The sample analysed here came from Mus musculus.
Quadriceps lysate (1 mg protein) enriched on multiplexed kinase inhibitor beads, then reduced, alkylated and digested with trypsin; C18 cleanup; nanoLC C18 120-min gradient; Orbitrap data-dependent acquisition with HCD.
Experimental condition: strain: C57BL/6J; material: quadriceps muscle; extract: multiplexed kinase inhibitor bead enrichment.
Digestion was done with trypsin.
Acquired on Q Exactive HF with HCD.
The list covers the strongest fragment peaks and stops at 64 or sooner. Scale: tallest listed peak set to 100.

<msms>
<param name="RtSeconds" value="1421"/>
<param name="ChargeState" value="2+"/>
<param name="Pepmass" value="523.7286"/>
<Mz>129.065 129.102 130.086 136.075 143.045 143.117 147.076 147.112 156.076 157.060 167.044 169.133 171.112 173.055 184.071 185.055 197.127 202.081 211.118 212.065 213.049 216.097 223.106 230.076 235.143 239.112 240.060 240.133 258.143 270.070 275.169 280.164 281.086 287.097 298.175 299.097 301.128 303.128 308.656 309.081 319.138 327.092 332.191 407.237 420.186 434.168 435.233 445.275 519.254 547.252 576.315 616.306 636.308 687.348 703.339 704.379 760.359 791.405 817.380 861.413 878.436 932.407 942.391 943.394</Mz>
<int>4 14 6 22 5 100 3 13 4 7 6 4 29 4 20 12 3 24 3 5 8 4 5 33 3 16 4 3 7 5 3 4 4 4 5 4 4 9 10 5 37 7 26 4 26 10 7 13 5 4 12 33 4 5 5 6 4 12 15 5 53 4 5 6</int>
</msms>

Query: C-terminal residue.
Tyrosine, symbol Y.

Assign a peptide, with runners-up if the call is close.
{"NDGGSPVTHY": "99%"}

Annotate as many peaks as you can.
* 319.138 = y2
* 616.306 = y5
* 230.076 = b2
* 420.186 = y3
* 202.081 = a2
* 136.075 = immonium Y
* 817.380 = y8
* 308.656 = y5 2+
* 213.049 = b2-NH3
* 327.092 = b4-NH3
* 435.233 = int PVTH
* 212.065 = b2-H2O
* 519.254 = y4
* 703.339 = y6
* 298.175 = int PVT
* 270.070 = b3-NH3
* 760.359 = y7
* 932.407 = y9
* 301.128 = y2-H2O
* 287.097 = b3
* 280.164 = int PVT-H2O

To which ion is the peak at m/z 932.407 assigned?
The peak at m/z 932.407 is assigned to y9, which represents the last 9 residues (DGGSPVTHY), charge 1+.

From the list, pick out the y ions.
y2, y3, y4, y5, y6, y7, y8 and y9.